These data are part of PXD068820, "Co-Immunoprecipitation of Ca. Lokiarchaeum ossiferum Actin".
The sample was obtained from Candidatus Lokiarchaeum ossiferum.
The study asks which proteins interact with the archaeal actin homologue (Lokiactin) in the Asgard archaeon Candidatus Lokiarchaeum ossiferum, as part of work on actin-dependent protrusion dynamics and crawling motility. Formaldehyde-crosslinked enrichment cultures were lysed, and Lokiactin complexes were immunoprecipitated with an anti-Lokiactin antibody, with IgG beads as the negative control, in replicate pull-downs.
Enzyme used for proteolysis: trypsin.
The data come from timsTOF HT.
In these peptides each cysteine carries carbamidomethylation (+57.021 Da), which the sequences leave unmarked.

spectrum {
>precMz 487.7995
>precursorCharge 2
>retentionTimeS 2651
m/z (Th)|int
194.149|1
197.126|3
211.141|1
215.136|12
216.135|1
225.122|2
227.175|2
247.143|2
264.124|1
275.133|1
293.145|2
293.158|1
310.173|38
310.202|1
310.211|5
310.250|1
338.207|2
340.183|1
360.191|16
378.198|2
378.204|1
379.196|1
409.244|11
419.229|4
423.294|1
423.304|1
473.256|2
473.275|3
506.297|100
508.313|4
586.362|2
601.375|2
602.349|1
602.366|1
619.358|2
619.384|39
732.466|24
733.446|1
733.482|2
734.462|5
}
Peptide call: EIIIPVYK
Confidence: confident
Modified residues: none; Chemical formula: C48H79N9O12; Precursor mass error: -0.4 ppm; Cleavages seen: 5 of 7; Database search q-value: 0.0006; From protein: ATP citrate synthase (NEF87_000072, A0ABY6HJT3); Taxon: Candidatus Lokiarchaeum; Precursor neutral mass: 973.584 Da; Residues whose order the peaks leave open: E1-I2, Y7-K8
Peak assignments:
  215.136 a2
  225.122 b2-H2O
  227.175 internal II
  310.173 y2
  310.211 internal IPV
  338.207 b3-H2O
  360.191 internal PVY
  409.244 y3
  423.294 internal IIPV
  473.275 internal IPVY
  506.297 y4
  602.349 y5-NH3
  619.384 y5
  732.466 y6